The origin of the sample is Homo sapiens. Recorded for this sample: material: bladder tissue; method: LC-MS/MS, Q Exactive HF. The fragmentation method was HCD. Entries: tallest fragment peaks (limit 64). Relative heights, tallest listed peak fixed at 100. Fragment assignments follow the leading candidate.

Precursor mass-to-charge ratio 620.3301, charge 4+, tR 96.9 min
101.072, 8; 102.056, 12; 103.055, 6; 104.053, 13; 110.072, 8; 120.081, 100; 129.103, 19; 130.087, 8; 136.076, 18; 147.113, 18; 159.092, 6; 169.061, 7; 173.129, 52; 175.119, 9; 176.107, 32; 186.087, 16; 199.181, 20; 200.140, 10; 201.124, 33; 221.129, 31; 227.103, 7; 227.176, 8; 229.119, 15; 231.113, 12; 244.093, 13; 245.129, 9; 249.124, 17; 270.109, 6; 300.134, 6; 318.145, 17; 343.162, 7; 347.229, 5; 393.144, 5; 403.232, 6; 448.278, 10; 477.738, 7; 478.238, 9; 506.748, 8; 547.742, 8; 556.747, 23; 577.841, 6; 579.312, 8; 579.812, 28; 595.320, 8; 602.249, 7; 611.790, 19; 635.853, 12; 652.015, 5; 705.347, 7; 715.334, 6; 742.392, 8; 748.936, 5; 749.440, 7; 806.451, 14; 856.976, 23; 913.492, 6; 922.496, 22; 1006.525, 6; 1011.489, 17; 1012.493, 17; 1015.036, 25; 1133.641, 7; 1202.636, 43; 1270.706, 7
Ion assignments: 101.072 (imm. Q); 102.056 (imm. E); 104.053 (imm. M); 110.072 (imm. H); 120.081 (imm. F); 129.103 (y1-H2O); 130.087 (y1-NH3); 147.113 (y1); 221.129 (a2); 231.113 (b2-H2O); 249.124 (b2); 318.145 (b3-H2O); 347.229 (y3); 448.278 (y4); 635.853 (y11++); 748.936 (y13++); 749.440 (y13++ isotope); 806.451 (y14++); 856.976 (y15++); 913.492 (y16-H2O++); 922.496 (y16++); 1015.036 (y18++); 1133.641 (y10); 1270.706 (y11)
Best hit: FTSIGQMTDLIHTEKDLVTSLK selected as M+1 [strong]
Modifications: none
Theoretical neutral mass: 2476.2883 Da
Cleavages seen: 11 of 21
Protein: Prolyl 4-hydroxylase subunit alpha-1 (P4HA1, P13674)
Organism: Homo sapiens